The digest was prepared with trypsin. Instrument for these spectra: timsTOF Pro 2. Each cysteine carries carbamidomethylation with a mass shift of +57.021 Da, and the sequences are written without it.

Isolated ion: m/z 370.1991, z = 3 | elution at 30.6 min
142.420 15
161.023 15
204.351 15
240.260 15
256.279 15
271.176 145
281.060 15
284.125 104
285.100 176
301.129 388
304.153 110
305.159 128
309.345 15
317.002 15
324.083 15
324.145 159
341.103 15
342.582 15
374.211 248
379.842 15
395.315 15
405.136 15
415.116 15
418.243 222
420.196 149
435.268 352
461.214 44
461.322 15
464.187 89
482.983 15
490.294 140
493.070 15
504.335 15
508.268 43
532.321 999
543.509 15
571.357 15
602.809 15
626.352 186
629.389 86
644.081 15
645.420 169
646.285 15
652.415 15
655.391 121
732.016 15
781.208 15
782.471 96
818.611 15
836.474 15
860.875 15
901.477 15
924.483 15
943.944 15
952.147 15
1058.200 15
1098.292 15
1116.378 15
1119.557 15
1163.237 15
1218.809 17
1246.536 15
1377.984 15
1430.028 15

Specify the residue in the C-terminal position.
R (arginine).

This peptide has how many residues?
Its length is 8 residues.

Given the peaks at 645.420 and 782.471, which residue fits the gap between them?
Spacing 137.051 -> histidine (H), residue mass 137.059.

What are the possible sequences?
{"YYHLPFLR": "near certain"}

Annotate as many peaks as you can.
ion	m/z
y_3	435.27
y_4	532.32
y_5	645.42
y_6	782.47
b_3	464.19
y_2-17	271.18
y_3-17	418.24
int YH	301.13

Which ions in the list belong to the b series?
b3.